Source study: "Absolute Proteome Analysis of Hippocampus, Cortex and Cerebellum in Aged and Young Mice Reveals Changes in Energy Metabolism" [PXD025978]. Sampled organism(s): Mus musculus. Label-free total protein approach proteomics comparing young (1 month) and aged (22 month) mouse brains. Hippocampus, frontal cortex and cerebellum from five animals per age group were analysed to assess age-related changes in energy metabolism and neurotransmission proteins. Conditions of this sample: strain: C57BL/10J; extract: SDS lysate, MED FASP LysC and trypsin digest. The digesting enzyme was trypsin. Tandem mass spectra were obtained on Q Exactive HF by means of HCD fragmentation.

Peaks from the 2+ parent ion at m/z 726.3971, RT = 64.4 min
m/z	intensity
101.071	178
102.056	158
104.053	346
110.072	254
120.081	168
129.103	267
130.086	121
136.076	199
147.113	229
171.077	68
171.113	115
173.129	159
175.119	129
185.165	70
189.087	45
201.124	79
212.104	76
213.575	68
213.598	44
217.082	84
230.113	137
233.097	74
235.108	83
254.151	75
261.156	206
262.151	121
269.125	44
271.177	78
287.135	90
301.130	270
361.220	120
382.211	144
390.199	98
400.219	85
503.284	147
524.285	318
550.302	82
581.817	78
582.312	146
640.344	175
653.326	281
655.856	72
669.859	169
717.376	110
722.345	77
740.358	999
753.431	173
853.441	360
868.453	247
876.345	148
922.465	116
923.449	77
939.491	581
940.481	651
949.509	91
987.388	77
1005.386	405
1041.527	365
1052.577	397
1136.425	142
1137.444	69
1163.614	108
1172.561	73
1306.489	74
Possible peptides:
#1 LGTQLADLHLENK	firm
Precursor error: +1.1 ppm
Intensity explained: 40%
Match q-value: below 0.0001
Order taken from the database: T3-Q4
Identified fragments: immonium Q at 101.071, immonium E at 102.056, immonium H at 110.072, y1-H2O at 129.103, y1-NH3 at 130.086, y1 at 147.113, b2 at 171.113, b3-H2O at 254.151, y2 at 261.156, int. GTQ-H2O at 269.125, int. GTQ at 287.135, b4-H2O at 382.211, y3 at 390.199, b4 at 400.219, y4 at 503.284, y10-H2O^2 at 581.817, y10-NH3^2 at 582.312, y5 at 640.344, y12^2 at 669.859, y6 at 753.431, y7 at 868.453, y8-NH3 at 922.465, y8 at 939.491, b9 at 949.509, y9 at 1052.577, y10-NH3 at 1163.614